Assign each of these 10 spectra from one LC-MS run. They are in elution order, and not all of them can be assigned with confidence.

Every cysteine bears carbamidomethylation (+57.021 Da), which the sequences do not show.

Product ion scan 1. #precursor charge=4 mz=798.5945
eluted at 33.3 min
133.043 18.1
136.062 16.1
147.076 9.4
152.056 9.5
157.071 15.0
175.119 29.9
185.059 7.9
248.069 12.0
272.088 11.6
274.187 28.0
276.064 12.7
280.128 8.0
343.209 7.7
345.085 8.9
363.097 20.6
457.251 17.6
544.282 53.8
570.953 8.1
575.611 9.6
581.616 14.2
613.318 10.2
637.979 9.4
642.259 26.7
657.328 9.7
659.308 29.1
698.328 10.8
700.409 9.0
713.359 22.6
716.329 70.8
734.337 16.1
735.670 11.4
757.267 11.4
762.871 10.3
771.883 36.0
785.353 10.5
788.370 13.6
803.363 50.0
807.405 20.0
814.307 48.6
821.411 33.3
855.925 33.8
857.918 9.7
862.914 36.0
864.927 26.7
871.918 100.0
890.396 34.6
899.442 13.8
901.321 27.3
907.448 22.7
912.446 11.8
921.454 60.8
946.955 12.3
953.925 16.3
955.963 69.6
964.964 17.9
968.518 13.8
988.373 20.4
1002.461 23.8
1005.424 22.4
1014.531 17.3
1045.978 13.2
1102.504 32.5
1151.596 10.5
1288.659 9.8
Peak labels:
y1 175.119
y2 274.187
y5 642.259
y7 814.307
y9 988.373
b7 788.370
b9 1014.531
b10 1151.596
b11 1288.659
b12(2+) 713.359
b14(2+) 807.405
b15(2+) 871.918
b15(3+) 581.616
b16(2+) 921.454
b17(2+) 964.964
b19(2+) 1102.504
y3-98 343.209
y4-98 457.251
y5-98 544.282
y6-98 659.308
y7-98 716.329
y8-98 803.363
y9-98 890.396
y10-98 1005.424
b3-18 280.128
b15-18(2+) 862.914
b16-18(2+) 912.446
b17-18(2+) 955.963
internal-SC 248.069
internal-CD 276.064
internal-SCD-18 345.085
internal-SCD 363.097
immonium C(cam) 133.043
Best match: [+42.0106]-ASPPHQQLLHHHSTEVSCDSSGDSNS[+79.9663]VR
Probability: 98%
Intensity explained: 67%; Organism: Homo sapiens

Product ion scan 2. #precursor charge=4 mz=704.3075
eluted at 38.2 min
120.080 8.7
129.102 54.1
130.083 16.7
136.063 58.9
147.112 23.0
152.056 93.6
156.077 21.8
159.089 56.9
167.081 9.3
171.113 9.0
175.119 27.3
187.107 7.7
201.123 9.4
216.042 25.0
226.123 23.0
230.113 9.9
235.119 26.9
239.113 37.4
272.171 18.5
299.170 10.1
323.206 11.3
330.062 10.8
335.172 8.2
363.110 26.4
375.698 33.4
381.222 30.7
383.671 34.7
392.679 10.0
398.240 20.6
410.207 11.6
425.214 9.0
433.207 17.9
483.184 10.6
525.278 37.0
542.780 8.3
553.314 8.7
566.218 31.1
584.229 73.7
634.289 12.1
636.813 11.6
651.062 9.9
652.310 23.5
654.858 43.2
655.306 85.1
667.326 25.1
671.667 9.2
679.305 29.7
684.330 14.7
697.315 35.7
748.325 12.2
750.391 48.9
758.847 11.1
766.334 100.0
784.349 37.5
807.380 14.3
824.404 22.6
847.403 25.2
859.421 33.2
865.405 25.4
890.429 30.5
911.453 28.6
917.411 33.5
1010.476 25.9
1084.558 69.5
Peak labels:
y1 147.112
y3 381.222
y5 525.278
y7 750.391
y7(2+) 375.698
b2 239.113
b4 483.184
b5 584.229
b6 697.315
b7 784.349
b7(2+) 392.679
y1-18 129.102
y4-17(2+) 226.123
y8-98(2+) 410.207
y11-98 1084.558
y11-98(2+) 542.780
y18-98(2+) 917.411
y20-98(2+) 1010.476
b5-18 566.218
b6-18 679.305
b7-18 766.334
b7-18(2+) 383.671
b8-18 865.405
b8-18(2+) 433.207
internal-VA 171.113
internal-SV 187.107
internal-IS 201.123
internal-PH 235.119
internal-SSLH 425.214
Best match: HTEDTISVASSLHSS[+79.9663]PPAS[+79.9663]PQGSPHK
Probability: 50%
Lower-ranked matches: HTEDTISVAS[+79.9663]SLHSSPPAS[+79.9663]PQGSPHK (confidence 15%); HTEDTISVASS[+79.9663]LHSSPPAS[+79.9663]PQGSPHK (confidence 10%); HTEDTISVASSLHS[+79.9663]SPPAS[+79.9663]PQGSPHK (confidence 10%)
The site of the modification is ambiguous.
Organism: Homo sapiens

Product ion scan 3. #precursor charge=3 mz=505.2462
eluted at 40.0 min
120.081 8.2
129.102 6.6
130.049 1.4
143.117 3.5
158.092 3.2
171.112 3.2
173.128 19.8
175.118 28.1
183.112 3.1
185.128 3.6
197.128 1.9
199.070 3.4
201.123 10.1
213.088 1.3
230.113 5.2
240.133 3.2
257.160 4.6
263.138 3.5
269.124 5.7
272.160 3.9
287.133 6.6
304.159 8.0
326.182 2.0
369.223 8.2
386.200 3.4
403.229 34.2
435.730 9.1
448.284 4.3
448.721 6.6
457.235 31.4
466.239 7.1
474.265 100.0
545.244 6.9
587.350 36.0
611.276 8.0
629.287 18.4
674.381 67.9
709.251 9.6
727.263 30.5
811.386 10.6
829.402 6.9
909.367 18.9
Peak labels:
y1 175.118
y2 304.159
y3 403.229
y4 474.265
y5 587.350
y6 674.381
y11(2+) 629.287
b2 257.160
b6 727.263
y1-17 158.092
y2-17 287.133
y3-17 386.200
y4-17 457.235
b2-17 240.133
b2-18(2+) 120.081
b3-18 326.182
b6-18 709.251
b8-98 829.402
b8-18 909.367
internal-AV-28 143.117
internal-AV 171.112
internal-IS-28 173.128
internal-IS-18 183.112
internal-LA 185.128
internal-IS 201.123
internal-SLA 272.160
Best match: KQSS[+79.9663]SEISLAVER
Probability: 50%
Lower-ranked matches: KQS[+79.9663]SSEISLAVER (confidence 35%); KQSSS[+79.9663]EISLAVER (confidence 10%)
The site of the modification is ambiguous.
Organism: Homo sapiens

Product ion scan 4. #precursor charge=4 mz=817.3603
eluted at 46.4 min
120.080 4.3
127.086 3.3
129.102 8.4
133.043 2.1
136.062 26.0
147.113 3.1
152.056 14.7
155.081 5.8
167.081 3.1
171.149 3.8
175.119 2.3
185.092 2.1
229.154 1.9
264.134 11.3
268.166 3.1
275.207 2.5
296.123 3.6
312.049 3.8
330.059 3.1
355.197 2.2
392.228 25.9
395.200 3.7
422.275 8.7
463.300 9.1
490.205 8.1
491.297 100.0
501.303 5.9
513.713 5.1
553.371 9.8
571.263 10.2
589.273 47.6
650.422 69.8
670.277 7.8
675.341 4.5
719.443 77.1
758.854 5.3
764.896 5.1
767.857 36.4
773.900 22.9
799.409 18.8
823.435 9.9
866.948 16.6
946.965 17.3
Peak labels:
y1 147.113
y2 275.207
y4 501.303
y14(2+) 773.900
y15(2+) 823.435
y16(2+) 866.948
y17(2+) 946.965
b2 155.081
b3 268.166
y1-18 129.102
y14-18(2+) 764.896
a2 127.086
immonium C(cam) 133.043
Best match: GPLNS[+79.9663]ESS[+79.9663]NQSLCSVGSLSDKEVETPEKK
Probability: 15%
Lower-ranked matches: GPLNS[+79.9663]ES[+79.9663]SNQSLCSVGSLSDKEVETPEKK (confidence 15%); GPLNS[+79.9663]ESSNQS[+79.9663]LCSVGSLSDKEVETPEKK (confidence 15%); GPLNSES[+79.9663]S[+79.9663]NQSLCSVGSLSDKEVETPEKK (confidence 15%); something unlisted (confidence 40%)
The site of the modification is ambiguous.

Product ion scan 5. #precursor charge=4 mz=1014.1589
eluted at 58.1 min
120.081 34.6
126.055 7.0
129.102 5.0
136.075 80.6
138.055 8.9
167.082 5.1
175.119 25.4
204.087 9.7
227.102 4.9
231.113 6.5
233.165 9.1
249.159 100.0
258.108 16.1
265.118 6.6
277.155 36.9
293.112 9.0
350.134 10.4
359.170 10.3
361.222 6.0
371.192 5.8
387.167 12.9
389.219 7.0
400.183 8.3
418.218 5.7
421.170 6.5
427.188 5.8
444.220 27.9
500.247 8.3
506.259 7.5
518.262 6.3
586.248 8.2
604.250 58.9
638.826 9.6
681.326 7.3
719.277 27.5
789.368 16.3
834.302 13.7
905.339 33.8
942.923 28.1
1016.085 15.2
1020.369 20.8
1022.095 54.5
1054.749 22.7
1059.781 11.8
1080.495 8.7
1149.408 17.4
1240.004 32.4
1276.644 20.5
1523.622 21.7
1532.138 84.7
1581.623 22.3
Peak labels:
y1 175.119
y4 444.220
y5 604.250
y6 719.277
y7 834.302
y8 905.339
y9 1020.369
y10 1149.408
b2 277.155
b6 681.326
y4-17 427.188
y28-98(2+) 1581.623
a2 249.159
internal-EGA 258.108
internal-YE-28 265.118
internal-YE 293.112
internal-YEG 350.134
internal-GAFL 389.219
internal-YEGA 421.170
immonium F 120.081
immonium Y 136.075
Best match: LYEGAFLPS[+79.9663]S[+79.9663]QWPRPKPDGEDTSGEEDADDCPGDR
Probability: 25%
Lower-ranked matches: LYEGAFLPS[+79.9663]SQWPRPKPDGEDTS[+79.9663]GEEDADDCPGDR (confidence 20%); LYEGAFLPSS[+79.9663]QWPRPKPDGEDTS[+79.9663]GEEDADDCPGDR (confidence 15%); LYEGAFLPS[+79.9663]SQWPRPKPDGEDT[+79.9663]SGEEDADDCPGDR (confidence 10%); something unlisted (confidence 30%)
The site of the modification is ambiguous.

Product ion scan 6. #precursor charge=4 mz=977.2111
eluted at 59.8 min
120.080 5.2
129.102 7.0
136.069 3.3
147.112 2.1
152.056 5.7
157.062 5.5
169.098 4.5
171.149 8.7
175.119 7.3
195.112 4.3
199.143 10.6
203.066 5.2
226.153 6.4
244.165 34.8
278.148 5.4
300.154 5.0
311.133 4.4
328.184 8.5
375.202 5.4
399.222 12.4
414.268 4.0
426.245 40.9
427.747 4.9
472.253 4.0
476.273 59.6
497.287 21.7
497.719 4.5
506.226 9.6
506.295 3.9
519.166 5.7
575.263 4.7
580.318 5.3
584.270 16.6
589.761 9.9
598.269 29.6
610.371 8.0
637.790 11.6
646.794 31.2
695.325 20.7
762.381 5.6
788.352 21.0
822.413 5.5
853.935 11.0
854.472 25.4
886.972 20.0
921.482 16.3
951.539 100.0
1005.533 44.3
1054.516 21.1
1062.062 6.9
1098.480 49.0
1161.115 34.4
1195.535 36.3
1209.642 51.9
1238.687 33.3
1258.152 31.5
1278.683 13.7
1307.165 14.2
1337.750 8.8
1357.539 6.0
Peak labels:
y1 175.119
y4 426.245
y5 497.287
y6 610.371
y8(2+) 427.747
y9 951.539
y9(2+) 476.273
y12 1238.687
y13 1337.750
y17(2+) 886.972
y20(2+) 1054.516
y25(2+) 1307.165
b2 203.066
b5 519.166
b7 788.352
y18-98(2+) 921.482
y20-98(2+) 1005.533
y21-98(2+) 1062.062
y23-98(2+) 1161.115
y24-98(2+) 1209.642
b10-18(2+) 506.226
b11-98 1098.480
b12-98 1195.535
b12-98(2+) 598.269
b13-98(2+) 646.794
b14-98(2+) 695.325
internal-PA 169.098
internal-PP 195.112
internal-SDIR 472.253
internal-PPPTL 506.295
immonium F 120.080
Best match: SDNSDIRPSGS[+79.9663]PPPPTLPAS[+79.9663]PSNHVSSLPPFIAPPGR
Probability: 50%
Lower-ranked matches: SDNSDIRPS[+79.9663]GSPPPPTLPAS[+79.9663]PSNHVSSLPPFIAPPGR (confidence 45%)
The site of the modification is ambiguous.
Organism: Homo sapiens

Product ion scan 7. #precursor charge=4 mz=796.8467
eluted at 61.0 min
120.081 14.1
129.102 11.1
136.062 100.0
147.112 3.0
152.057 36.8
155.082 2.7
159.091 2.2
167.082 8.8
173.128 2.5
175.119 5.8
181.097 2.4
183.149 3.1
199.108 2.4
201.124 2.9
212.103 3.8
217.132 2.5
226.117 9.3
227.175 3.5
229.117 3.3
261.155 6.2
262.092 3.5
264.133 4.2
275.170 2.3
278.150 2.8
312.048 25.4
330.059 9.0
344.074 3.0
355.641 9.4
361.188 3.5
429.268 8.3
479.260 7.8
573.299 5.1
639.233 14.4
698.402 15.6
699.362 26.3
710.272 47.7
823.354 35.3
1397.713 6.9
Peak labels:
y1 147.112
y2 261.155
y4 479.260
b5 639.233
b6 710.272
b6(2+) 355.641
b7 823.354
y1-18 129.102
y13-98 1397.713
y13-98(2+) 699.362
immonium F 120.081
Best match: HEDEQALLDQNSQT[+79.9663]PPPS[+79.9663]PFSVQAFNK
Probability: 35%
Lower-ranked matches: HEDEQALLDQNS[+79.9663]QTPPPS[+79.9663]PFSVQAFNK (confidence 20%); HEDEQALLDQNSQT[+79.9663]PPPSPFS[+79.9663]VQAFNK (confidence 20%); HEDEQALLDQNS[+79.9663]QTPPPSPFS[+79.9663]VQAFNK (confidence 15%)
The site of the modification is ambiguous.
Organism: Homo sapiens

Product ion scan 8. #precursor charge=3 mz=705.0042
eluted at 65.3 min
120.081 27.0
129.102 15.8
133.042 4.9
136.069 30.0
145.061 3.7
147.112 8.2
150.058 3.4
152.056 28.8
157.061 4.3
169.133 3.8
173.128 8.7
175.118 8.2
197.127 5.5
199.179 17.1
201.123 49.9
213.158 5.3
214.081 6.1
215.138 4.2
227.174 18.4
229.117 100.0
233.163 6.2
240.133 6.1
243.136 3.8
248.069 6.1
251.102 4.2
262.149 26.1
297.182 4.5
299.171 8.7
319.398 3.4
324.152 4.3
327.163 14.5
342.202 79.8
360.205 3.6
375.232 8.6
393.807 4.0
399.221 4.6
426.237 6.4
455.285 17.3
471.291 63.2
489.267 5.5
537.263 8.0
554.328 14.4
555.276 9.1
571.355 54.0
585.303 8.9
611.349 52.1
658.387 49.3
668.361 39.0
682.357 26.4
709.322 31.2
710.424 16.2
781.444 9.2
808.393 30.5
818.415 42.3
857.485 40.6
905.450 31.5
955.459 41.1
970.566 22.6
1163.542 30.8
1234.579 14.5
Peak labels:
y1 175.118
y2 262.149
y3 375.232
y5 571.355
y6 658.387
y7 818.415
y8 905.450
y12 1163.542
y13 1234.579
b2 145.061
y5-17 554.328
b3-98 214.081
b4-98 327.163
b5-98 426.237
b6-98 555.276
b7-98 668.361
b8-98 781.444
internal-IAGG 299.171
internal-IVE 342.202
internal-IVEL 455.285
immonium C(cam) 133.042
Best match: SGS[+79.9663]IVELIAGGGSSCSPVLSR
Probability: 75%
Lower-ranked matches: S[+79.9663]GSIVELIAGGGSSCSPVLSR (confidence 25%)
The site of the modification is ambiguous.
Organism: Homo sapiens

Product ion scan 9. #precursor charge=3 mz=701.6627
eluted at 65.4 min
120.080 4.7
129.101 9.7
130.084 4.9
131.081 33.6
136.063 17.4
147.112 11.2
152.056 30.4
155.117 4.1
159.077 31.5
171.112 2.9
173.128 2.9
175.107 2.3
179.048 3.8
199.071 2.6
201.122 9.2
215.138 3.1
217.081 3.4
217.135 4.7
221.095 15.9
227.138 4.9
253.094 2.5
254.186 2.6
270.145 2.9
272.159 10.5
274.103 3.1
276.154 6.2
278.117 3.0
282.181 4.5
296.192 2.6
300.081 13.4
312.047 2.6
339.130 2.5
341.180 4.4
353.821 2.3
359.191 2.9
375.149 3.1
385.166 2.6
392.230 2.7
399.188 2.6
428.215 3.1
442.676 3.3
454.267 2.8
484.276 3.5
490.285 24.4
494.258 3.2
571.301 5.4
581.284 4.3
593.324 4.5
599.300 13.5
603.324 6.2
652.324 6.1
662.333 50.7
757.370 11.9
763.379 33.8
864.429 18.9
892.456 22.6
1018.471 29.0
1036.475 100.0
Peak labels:
y1 147.112
y2 276.154
y4 490.285
y6 662.333
y7 763.379
y8 864.429
y10 1036.475
b2 159.077
b3 272.159
b4 359.191
y1-18 129.101
y1-17 130.084
y10-18 1018.471
b4-18 341.180
b5-18 428.215
b8-98 757.370
a2 131.081
internal-LS-28 173.128
internal-SE-18 199.071
internal-LS 201.122
internal-TL 215.138
internal-SE 217.081
internal-GDT 274.103
internal-GDTT 375.149
Best match: SALSSELS[+79.9663]LVGDTTGDTLEK
Probability: 75%
Lower-ranked matches: SALSS[+79.9663]ELSLVGDTTGDTLEK (confidence 20%)
The site of the modification is ambiguous.
Organism: Homo sapiens

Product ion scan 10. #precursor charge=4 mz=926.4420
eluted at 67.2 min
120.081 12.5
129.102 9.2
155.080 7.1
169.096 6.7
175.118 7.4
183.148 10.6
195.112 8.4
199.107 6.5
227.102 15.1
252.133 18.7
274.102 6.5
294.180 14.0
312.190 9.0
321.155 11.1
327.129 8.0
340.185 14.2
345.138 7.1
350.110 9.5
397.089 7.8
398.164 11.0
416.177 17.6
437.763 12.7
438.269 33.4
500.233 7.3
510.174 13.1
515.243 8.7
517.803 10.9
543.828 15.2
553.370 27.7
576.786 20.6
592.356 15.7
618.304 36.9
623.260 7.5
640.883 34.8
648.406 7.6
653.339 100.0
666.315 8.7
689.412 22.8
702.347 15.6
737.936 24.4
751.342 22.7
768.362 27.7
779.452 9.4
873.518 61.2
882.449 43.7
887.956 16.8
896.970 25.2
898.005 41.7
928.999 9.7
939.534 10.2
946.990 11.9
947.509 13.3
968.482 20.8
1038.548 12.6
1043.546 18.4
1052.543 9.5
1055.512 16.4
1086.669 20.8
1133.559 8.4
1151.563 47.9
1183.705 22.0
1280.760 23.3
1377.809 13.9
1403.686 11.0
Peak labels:
y1 175.118
y5 653.339
y6 768.362
y8 968.482
y9 1055.512
y10(2+) 576.786
y13(2+) 751.342
b3 345.138
b6 666.315
b10 1151.563
y11-98(2+) 618.304
y13-98 1403.686
y13-98(2+) 702.347
b3-18 327.129
b10-18 1133.559
b17-98(2+) 896.970
b20-98(2+) 1052.543
internal-PLT-18 294.180
internal-PLT 312.190
internal-PAT[+79.9663] 350.110
internal-PSSLD 500.233
immonium F 120.081
Best match: ESQLAHIKDEPPPLS[+79.9663]PAPLTPAT[+79.9663]PSSLDPFFSR
Probability: 85%
Lower-ranked matches: something unlisted (confidence 15%)
Intensity explained: 38%; Organism: Homo sapiens

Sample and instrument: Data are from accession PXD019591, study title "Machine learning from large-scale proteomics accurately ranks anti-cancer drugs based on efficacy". Sample species: Homo sapiens. Recorded for this sample: material: cancer cell line. The sample was digested using trypsin. Instrument | Q Exactive Plus.